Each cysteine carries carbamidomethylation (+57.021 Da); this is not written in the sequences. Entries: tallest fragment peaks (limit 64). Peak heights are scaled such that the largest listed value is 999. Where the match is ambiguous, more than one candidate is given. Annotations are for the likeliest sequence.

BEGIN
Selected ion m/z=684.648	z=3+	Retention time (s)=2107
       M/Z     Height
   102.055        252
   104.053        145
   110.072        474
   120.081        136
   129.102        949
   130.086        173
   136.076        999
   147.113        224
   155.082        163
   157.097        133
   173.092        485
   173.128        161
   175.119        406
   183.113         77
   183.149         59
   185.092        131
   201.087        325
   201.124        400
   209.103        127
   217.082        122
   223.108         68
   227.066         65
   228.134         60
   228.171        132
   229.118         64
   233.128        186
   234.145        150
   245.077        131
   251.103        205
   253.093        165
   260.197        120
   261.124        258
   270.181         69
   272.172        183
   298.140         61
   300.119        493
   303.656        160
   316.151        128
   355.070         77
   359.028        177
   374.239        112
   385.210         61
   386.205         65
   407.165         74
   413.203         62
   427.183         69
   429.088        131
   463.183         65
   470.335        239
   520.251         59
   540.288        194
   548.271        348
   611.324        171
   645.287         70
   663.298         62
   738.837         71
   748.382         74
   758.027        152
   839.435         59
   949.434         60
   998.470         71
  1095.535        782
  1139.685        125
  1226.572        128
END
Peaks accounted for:
136.076  Y immonium
129.102  y1-18
1095.535  y9
300.119  int PSD
110.072  H immonium
548.271  y9^2+
261.124  b2
147.113  y1
540.288  y4
233.128  a2
130.086  y1-17
611.324  y5
104.053  M immonium
316.151  int SDI
1226.572  y10
748.382  y6
738.837  y12^2+
998.470  y8
645.287  b6-18
386.205  y3-17
463.183  b4
413.203  int PSDI
663.298  b6
298.140  int SDI-18
Suggested sequence: YPSDISYMPSYHAHQQK
Assignment confidence: 99%
Modifications: none | Backbone bonds with an ion: 11 of 16 | Taxon: Homo sapiens | Precursor neutral mass: 2050.922 Da

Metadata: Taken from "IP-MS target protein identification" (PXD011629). Sample details: material: SDS-PAGE gel band of immunoprecipitate; treatment: immunoprecipitation with monoclonal antibody; extract: antibody pull-down, in-gel digest. The protease here was trypsin. Fragmentation | HCD.